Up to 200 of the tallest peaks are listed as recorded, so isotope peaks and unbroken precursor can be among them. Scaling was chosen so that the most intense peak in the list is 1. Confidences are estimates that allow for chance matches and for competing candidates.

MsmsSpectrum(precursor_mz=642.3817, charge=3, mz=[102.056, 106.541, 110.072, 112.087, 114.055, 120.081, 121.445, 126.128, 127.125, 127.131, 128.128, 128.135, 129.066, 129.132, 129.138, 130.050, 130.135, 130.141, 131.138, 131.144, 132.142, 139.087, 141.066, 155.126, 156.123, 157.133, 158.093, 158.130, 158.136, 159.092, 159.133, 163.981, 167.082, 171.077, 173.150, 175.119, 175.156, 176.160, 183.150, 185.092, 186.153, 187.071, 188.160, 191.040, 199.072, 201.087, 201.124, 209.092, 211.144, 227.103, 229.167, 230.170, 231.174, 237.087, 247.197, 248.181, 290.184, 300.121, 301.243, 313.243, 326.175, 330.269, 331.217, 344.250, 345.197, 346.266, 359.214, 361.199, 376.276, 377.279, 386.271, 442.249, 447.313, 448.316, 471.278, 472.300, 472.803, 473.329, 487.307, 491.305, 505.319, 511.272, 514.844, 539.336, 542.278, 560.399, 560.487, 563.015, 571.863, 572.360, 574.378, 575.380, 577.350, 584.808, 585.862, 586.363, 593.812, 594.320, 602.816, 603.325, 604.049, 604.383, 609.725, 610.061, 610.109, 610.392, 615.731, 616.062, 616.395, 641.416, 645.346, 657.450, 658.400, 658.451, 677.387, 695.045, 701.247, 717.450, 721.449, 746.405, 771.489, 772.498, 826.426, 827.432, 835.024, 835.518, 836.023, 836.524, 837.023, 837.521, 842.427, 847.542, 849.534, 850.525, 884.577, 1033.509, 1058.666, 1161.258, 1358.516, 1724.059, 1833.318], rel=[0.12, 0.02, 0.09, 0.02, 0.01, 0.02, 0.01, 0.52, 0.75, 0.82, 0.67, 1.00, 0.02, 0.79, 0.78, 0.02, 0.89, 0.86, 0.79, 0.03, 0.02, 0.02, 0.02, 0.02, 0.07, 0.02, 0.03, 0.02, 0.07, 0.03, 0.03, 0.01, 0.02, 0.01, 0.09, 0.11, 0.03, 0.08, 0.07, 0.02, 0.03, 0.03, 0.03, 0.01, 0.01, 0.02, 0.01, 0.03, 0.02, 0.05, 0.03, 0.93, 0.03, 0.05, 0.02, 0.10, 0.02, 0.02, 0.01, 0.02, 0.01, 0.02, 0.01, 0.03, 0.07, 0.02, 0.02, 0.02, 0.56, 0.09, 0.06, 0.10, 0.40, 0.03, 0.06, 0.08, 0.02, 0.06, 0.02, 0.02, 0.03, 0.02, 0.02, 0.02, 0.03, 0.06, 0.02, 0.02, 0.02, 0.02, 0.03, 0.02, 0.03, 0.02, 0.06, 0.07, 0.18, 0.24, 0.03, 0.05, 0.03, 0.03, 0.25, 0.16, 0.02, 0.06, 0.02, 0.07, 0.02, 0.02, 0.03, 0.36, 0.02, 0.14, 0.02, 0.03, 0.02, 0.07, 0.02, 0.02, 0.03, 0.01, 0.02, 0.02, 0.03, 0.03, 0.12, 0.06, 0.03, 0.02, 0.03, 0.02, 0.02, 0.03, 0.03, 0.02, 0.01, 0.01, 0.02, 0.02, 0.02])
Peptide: [+229.1629]-RK[+229.1629]MS[+79.9663]LNPIAK[+229.1629] - firm
Mods: a TMT 6/10/11-plex tag on the N-terminus, a TMT 6/10/11-plex tag on K2, phosphorylation on S4 and a TMT 6/10/11-plex tag on K10
Elemental formula: C74[13C]12H153N19[15N]3O22PS
Mass error: -3.6 ppm
Share of listed intensity explained: 75%
Cleavages seen: 7 of 9
Protein: Rho GTPase-activating protein 36 (ARHGAP36, Q6ZRI8)
Taxon: Homo sapiens
Measured neutral mass: 1924.123 Da
Residues the ladder does not order: K2-S4
Fragment ions:
376.276	y1
447.313	y2
560.399	y3
657.450	y4
771.489	y5
884.577	y6
386.271	b1
721.449	y9-H3PO4++
472.300	b4-H3PO4++
585.862	b6-H3PO4++
609.725	precursor-H3PO4+++
112.087	imm R-NH3
230.170	cleaved tag
126.128	tag reporter
127.125	tag reporter
127.131	tag reporter
128.128	tag reporter
128.135	tag reporter
129.132	tag reporter
129.138	tag reporter
130.135	tag reporter
130.141	tag reporter
131.138	tag reporter
131.144	tag reporter
132.142	tag reporter M+1
231.174	cleaved tag M+1
377.279	y1 M+1
448.316	y2 M+1
472.803	b4-H3PO4++ M+1
586.363	b6-H3PO4++ M+1
610.061	precursor-H3PO4+++ M+1
610.392	precursor-H3PO4+++ M+2
658.451	y4 M+1
772.498	y5 M+1

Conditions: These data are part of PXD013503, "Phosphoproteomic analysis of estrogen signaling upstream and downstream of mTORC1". The sample under study is from Homo sapiens. Note that the instrument was Q Exactive.